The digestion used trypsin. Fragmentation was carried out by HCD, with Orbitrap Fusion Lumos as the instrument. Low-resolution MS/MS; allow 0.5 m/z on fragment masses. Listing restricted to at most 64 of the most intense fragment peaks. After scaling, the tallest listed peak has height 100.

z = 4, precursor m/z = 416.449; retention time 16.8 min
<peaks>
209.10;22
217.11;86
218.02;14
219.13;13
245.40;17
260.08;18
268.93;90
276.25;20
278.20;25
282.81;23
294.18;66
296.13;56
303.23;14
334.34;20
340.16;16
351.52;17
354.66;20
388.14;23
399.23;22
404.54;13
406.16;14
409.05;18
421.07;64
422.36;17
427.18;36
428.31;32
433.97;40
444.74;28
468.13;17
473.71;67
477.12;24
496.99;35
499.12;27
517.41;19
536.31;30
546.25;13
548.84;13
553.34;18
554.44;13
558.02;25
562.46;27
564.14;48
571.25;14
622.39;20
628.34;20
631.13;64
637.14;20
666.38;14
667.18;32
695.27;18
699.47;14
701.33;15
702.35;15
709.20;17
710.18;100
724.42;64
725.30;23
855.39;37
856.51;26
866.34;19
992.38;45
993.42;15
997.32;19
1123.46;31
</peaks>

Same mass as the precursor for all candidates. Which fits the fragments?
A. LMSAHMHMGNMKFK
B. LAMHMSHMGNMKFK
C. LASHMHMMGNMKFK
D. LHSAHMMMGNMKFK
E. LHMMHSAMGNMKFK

A

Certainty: very strong, 99%
Fragment matches:
294.18 y2
422.36 y3
553.34 y4
667.18 y5
334.34 y5²⁺
724.42 y6
855.39 y7
992.38 y8
496.99 y8²⁺
1123.46 y9
562.46 y9²⁺
631.13 y10²⁺
421.07 y10³⁺
666.38 y11²⁺
710.18 y12²⁺
473.71 y12³⁺
404.54 b7²⁺
217.11 a2
725.30 y6 M+1
993.42 y8 M+1